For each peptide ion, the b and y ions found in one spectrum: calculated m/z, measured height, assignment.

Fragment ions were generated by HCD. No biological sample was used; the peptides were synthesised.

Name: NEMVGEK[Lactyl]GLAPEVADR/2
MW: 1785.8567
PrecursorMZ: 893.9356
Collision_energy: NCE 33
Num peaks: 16
175.119 58 y1
244.093 100 b2
290.146 3 y2
361.183 13 y3
375.133 71 b3
460.251 6 y4
474.202 9 b4
660.266 4 b6
686.347 66 y6
757.384 50 y7
870.468 12 y8
927.489 67 y9
1127.605 27 y10
1256.648 8 y11
1313.670 55 y12
1412.738 7 y13

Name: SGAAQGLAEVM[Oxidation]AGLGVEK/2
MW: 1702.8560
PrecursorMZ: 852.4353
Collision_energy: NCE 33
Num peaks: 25
145.061 20 b2
147.113 21 y1
216.098 100 b3
276.155 17 y2
287.135 52 b4
375.224 7 y3
415.194 15 b5
432.245 49 y4
460.250 2 y9 2+
472.215 10 b6
545.329 16 y5
585.299 11 b7
602.351 41 y6
656.336 3 b8
673.388 39 y7
780.409 3 y16 2+
785.379 13 b9
820.423 42 y8
884.447 3 b10
919.492 40 y9
1048.534 48 y10
1119.571 83 y11
1232.656 20 y12
1289.677 70 y13
1417.736 9 y14

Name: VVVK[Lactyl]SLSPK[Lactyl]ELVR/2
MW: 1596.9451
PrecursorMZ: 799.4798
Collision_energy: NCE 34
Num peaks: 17
175.119 28 y1
199.144 33 b2
274.187 3 y2
298.213 7 b3
387.271 5 y3
498.329 3 b4
516.314 3 y4
585.361 3 b5
650.877 2 y10 2+
700.411 1 y11 2+
716.430 2 y5
813.483 48 y6
900.515 54 y7
1013.599 32 y8
1100.631 100 y9
1300.747 36 y10
1399.816 20 y11

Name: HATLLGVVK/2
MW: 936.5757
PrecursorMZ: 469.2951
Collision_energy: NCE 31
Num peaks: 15
147.113 100 y1
209.103 78 b2
246.181 31 y2
297.174 11 b6 2+
310.151 11 b3
402.271 15 y4
423.235 8 b4
515.355 5 y5
536.319 8 b5
593.341 30 b6
628.439 4 y6
692.409 43 b7
729.487 39 y7
791.477 8 b8
800.524 48 y8

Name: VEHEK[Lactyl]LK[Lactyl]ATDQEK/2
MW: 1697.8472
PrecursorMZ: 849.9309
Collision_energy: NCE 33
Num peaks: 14
147.113 74 y1
229.118 17 b2
366.177 50 b3
495.220 17 b4
620.289 18 y5
691.326 56 y6
695.336 34 b5
735.875 100 y11 2+
808.420 23 b6
891.442 81 y7
1008.536 39 b7
1079.573 40 b8
1204.642 54 y9
1333.685 41 y10

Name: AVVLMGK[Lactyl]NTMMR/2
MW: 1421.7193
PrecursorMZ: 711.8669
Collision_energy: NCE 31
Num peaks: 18
171.113 100 b2
175.119 71 y1
270.181 82 b3
306.159 7 y2
383.265 13 b4
426.707 1 y6 2+
437.200 4 y3
443.247 7 b8 2+
514.306 2 b5
559.291 1 b10 2+
652.291 12 y5
852.407 3 y6
885.486 1 b8
909.428 21 y7
986.534 1 b9
1040.469 12 y8
1153.553 4 y9
1252.621 1 y10

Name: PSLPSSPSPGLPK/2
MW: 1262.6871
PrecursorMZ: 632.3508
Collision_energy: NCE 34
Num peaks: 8
147.113 10 y1
185.092 1 b2
244.166 100 y2
298.176 1 b3
395.229 1 b4
511.324 11 y5
598.356 30 y6
666.346 2 b7

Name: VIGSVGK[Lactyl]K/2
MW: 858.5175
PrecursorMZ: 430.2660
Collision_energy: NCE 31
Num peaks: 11
147.113 19 y1
252.163 3 y4 2+
270.181 22 b3
295.679 2 y5 2+
347.229 21 y2
357.213 14 b4
456.282 3 b5
503.319 32 y4
513.303 6 b6
590.351 100 y5
713.419 3 b7